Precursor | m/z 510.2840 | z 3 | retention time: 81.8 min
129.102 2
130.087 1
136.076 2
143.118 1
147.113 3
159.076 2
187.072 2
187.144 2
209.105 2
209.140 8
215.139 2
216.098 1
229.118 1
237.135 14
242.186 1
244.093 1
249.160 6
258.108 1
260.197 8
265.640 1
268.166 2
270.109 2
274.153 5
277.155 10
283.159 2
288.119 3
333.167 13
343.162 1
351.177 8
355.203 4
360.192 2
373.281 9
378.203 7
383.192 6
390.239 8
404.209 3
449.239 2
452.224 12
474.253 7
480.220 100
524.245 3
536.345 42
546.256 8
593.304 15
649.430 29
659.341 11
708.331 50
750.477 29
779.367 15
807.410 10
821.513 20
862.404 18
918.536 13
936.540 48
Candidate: HVNEIN[Deamidated]ATIYLLK
Certainty: 99%
Chemical formula: C70H113N17O21
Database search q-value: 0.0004
From protein: Laminin subunit alpha-4 (LAMA4, Q16363)
Location: 310-322
Taxon: Homo sapiens
Neutral mass: 1527.830 Da
Residues the ladder does not order: H1-V2
Ions assigned: 147.113 is y1, 260.197 is y2, 373.281 is y3, 187.144 is y3++, 536.345 is y4, 649.430 is y5, 750.477 is y6, 821.513 is y7, 936.540 is y8, 237.135 is b2, 351.177 is b3, 480.220 is b4, 593.304 is b5, 708.331 is b6, 779.367 is b7, 129.102 is y1-H2O, 130.087 is y1-NH3, 242.186 is y2-H2O, 918.536 is y8-H2O, 333.167 is b3-H2O, 862.404 is b8-H2O, 209.140 is a2, 452.224 is a4, 159.076 is int N[Deamidated]A-CO, 187.072 is int N[Deamidated]A, 215.139 is int TI, 216.098 is int NE-CO, 229.118 is int IN[Deamidated], 244.093 is int NE, 249.160 is int IY-CO, 270.109 is int N[Deamidated]AT-H2O, 277.155 is int IY, 288.119 is int N[Deamidated]AT, 343.162 is int VNE, 360.192 is int TIY-H2O, 378.203 is int TIY, 390.239 is int IYL, 449.239 is int ATIY, 136.076 is imm Y

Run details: Sample organism: Homo sapiens. For digestion, trypsin was used. Spectrometer: Q Exactive.